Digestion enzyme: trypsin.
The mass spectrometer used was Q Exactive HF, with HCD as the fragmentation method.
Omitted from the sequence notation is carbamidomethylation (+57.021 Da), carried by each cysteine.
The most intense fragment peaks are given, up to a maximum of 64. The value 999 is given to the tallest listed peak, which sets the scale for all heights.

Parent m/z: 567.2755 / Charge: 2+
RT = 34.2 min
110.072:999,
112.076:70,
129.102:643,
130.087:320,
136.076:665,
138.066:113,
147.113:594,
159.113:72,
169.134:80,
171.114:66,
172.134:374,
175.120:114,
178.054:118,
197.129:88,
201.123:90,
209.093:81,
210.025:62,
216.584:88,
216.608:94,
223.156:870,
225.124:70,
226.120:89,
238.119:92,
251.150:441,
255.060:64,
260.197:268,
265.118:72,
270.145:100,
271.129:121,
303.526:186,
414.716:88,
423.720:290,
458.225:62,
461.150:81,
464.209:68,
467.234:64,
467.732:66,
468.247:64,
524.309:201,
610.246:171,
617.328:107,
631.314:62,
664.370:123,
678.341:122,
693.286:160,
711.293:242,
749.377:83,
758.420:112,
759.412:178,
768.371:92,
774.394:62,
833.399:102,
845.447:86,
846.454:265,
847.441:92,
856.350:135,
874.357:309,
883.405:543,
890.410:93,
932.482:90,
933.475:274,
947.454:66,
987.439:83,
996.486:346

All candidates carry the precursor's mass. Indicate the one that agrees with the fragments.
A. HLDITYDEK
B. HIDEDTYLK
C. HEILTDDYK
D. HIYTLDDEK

Option: B; peptide: HIDEDTYLK. b and y ions matched in the spectrum: 6 for A, 11 for B, 3 for C and 5 for D.

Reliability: 0.99
Fragment annotation: immonium H = 110.07 | y1-H2O = 129.10 | y1-NH3 = 130.09 | immonium Y = 136.08 | y1 = 147.11 | a2 = 223.16 | b2 = 251.15 | y2 = 260.20 | internal-TY = 265.12 | internal-DEDT = 461.15 | y4 = 524.31 | b5 = 610.25 | b6-H2O = 693.29 | b6 = 711.29 | y6 = 768.37 | b7-H2O = 856.35 | b7 = 874.36 | y7 = 883.41 | b8 = 987.44 | y8 = 996.49